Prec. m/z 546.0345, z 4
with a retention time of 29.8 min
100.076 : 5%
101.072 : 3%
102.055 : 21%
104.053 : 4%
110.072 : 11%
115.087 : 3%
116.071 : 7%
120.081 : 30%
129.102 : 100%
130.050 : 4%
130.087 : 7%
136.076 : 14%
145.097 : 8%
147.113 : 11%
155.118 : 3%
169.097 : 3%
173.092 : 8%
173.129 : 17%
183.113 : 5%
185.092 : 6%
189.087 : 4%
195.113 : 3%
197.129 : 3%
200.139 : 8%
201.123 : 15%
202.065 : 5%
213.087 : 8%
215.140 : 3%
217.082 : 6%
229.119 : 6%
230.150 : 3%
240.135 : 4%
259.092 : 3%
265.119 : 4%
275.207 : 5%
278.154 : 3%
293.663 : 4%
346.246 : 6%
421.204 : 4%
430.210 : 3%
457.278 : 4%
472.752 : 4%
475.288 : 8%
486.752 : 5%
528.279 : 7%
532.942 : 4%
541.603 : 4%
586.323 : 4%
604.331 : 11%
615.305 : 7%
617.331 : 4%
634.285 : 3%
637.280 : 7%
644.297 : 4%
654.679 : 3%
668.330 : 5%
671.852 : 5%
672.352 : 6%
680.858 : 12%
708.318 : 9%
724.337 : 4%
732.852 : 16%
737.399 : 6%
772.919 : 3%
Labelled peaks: {"147.113": "y1 +K", "275.207": "y2 +K", "346.246": "y3 +A", "475.288": "y4 +E", "604.331": "y5 +E", "680.858": "y11++", "737.399": "y12++ +I", "772.919": "y13++ +A", "421.204": "b3 +KYE", "637.280": "b5 +TD", "708.318": "b6 +A", "668.330": "b11++", "732.852": "b12++ +E", "129.102": "y1-H2O", "130.087": "y1-NH3", "457.278": "y4-H2O", "586.323": "y5-H2O", "293.663": "y5-H2O++", "671.852": "y11-H2O++", "724.337": "b12-NH3++", "101.072": "imm Q", "102.055": "imm E", "136.076": "imm Y", "672.352": "y11-H2O++ M+1"}
Potential peptides:
  KYETDAIQRTEELEEAKK: almost certain
Calculated mass: 2180.0961 Da
Error: +5.9 ppm
Share of listed intensity explained: 54%
Bond coverage: 11 of 17
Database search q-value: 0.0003
Neutral mass: 2180.109 Da
Order not fixed by the main ion series: K1-E3, T4-D5, Q8-E11

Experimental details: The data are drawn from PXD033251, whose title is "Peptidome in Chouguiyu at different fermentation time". This sample is of Siniperca chuatsi origin. The workflow contained no protease digestion step. The fragmentation method was HCD, and the measurements were made on Q Exactive HF.